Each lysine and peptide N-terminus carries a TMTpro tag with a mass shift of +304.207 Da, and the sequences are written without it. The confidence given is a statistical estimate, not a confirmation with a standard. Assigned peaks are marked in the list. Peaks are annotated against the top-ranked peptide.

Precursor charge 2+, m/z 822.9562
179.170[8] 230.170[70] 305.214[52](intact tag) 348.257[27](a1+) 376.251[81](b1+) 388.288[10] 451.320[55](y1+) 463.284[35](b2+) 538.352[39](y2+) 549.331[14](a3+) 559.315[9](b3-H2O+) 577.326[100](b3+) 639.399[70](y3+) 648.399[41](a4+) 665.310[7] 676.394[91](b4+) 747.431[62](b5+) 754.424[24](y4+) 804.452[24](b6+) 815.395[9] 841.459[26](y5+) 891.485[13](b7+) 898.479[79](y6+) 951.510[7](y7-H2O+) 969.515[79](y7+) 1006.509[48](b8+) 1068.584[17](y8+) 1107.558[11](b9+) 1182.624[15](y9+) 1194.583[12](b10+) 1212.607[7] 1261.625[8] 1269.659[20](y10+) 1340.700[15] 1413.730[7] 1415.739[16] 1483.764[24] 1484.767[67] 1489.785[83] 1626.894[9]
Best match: ASNVAGSDTSK, very strong
Calculated monoisotopic mass: 1643.8976 Da; Share of listed intensity explained: 75%; Backbone bonds with an ion: 10 of 10; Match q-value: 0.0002; Taxon: Mus musculus; Measured neutral mass: 1643.898 Da

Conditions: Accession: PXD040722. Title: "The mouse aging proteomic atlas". The analysed material came from Mus musculus. Sample details: strain: C57BL/6J; genotype: wild type; mixed in run: ages 6, 15, 24 and 30 months. Protein digestion was performed with trypsin. Acquisition instrument: Orbitrap Fusion Lumos.